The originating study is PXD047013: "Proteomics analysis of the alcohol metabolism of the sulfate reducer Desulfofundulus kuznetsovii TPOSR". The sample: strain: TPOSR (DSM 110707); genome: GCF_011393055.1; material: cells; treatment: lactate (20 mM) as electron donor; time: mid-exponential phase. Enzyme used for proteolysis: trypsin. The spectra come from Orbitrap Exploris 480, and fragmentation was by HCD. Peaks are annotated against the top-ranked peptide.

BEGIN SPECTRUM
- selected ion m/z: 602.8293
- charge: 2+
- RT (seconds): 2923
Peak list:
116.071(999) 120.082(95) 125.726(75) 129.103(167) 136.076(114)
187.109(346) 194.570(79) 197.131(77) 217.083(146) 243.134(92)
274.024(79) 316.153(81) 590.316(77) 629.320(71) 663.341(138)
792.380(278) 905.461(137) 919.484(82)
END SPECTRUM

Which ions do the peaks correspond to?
{"y1": 116.071, "Imm-Y": 136.076, "y2": 187.109, "b2": 217.083, "int. LE": 243.134, "b3": 316.153, "b6": 663.341, "b7": 792.380, "b8": 905.461}

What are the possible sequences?
TDVYALELLAP
ID confidence: almost certain, 99%

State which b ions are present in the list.
b2, b3, b6, b7 and b8.

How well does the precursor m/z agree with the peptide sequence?
The calculated m/z comes out at 602.8266, for an error of +4.4 ppm.

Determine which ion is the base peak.
Peak m/z 116.071 -> y1: the last residue (P), charge 1+.